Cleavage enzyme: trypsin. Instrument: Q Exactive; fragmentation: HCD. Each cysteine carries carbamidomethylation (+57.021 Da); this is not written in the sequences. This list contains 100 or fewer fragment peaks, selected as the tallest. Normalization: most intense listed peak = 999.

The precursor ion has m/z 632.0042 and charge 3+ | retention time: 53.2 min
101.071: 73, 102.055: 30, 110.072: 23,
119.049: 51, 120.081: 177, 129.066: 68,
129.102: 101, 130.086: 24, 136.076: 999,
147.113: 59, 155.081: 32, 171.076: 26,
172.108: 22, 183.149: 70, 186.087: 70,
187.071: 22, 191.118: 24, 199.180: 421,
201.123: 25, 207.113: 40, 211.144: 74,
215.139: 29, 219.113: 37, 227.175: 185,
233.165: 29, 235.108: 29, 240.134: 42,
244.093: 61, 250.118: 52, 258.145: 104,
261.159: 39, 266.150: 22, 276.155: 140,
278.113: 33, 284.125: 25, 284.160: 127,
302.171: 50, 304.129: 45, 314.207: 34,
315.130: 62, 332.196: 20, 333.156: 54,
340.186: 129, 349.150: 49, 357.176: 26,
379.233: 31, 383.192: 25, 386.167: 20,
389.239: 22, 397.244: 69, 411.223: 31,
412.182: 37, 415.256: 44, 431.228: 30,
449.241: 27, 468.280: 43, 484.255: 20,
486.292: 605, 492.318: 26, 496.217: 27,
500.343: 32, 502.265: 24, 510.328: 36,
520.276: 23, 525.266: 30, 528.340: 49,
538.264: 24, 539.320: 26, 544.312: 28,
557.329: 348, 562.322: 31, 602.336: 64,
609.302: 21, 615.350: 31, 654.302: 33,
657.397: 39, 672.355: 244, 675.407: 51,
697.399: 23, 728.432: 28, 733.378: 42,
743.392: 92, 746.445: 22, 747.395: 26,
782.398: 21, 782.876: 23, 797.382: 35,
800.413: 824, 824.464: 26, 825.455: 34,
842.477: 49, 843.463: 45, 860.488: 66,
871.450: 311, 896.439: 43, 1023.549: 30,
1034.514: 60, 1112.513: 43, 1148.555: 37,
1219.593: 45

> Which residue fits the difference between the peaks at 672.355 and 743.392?
Subtraction gives 71.037, which matches the residue mass of alanine (A) (71.037).

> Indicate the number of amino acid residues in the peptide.
Its length is 18 residues.

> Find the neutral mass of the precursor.
A neutral mass of 1892.991 Da follows from (m/z − 1.00728) × 3.

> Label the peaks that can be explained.
147.113 y1, 276.155 y2, 389.239 y3, 486.292 y4, 557.329 y5, 672.355 y6, 743.392 y7, 800.413 y8, 871.450 y9, 1034.514 y10, 1148.555 y11, 1219.593 y12, 227.175 b2, 314.207 b3, 415.256 b4, 528.340 b5, 675.407 b6, 746.445 b7, 860.488 b8, 1023.549 b9, 129.102 y1-H2O, 130.086 y1-NH3, 258.145 y2-H2O, 468.280 y4-H2O, 539.320 y5-H2O, 782.398 y8-H2O, 397.244 b4-H2O, 510.328 b5-H2O, 657.397 b6-H2O, 728.432 b7-H2O, 842.477 b8-H2O, 843.463 b8-NH3, 199.180 a2, 500.343 a5, 101.071 internal AG-CO, 129.066 internal AG, 183.149 internal PI-CO, 186.087 internal AN, 187.071 internal AD, 191.118 internal FA-CO, 201.123 internal LS, 207.113 internal YA-CO, 211.144 internal PI, 215.139 internal TL, 219.113 internal FA, 233.165 internal LF-CO, 235.108 internal YA, 244.093 internal GAD, 250.118 internal NY-CO, 261.159 internal LF, 278.113 internal NY, 284.125 internal DAP, 284.160 internal LST-H2O, 302.171 internal LST, 315.130 internal AGAD, 332.196 internal LFA, 333.156 internal FAN, 340.186 internal PIE, 349.150 internal ANY, 411.223 internal APIE, 449.241 internal STLF, 496.217 internal FANY, 102.055 Imm-E, 120.081 Imm-F, 136.076 Imm-Y

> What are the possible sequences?
- LLSTLFANYAGADAPIEK [99%]

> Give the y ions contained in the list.
y1, y2, y3, y4, y5, y6, y7, y8, y9, y10, y11 and y12.